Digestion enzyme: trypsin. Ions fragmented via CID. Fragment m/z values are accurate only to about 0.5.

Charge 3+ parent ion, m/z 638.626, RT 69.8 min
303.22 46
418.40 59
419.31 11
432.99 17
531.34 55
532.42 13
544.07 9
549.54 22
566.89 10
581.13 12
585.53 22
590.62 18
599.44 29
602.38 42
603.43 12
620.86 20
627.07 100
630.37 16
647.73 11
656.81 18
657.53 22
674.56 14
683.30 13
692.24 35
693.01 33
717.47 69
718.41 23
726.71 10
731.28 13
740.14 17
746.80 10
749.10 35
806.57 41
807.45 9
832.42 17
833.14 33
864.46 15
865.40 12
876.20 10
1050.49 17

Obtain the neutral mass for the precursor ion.
Evaluating 3 × (m/z − 1.00728) gives 1912.856 Da.

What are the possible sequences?
YSTAFHDDLFDALDQR
Reliability: 0.99

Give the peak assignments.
{"y2": 303.22, "y3": 418.40, "y3 M+1": 419.31, "y7^2+": 432.99, "y4": 531.34, "y4 M+1": 532.42, "b10^2+": 599.44, "y5": 602.38, "y5 M+1": 603.43, "b11^2+": 656.81, "b12-H2O^2+": 683.30, "b12^2+": 692.24, "y6": 717.47, "y6 M+1": 718.41, "y12^2+": 746.80, "b13^2+": 749.10, "b14^2+": 806.57, "y14^2+": 832.42, "y7": 864.46, "y15^2+": 876.20, "b9": 1050.49}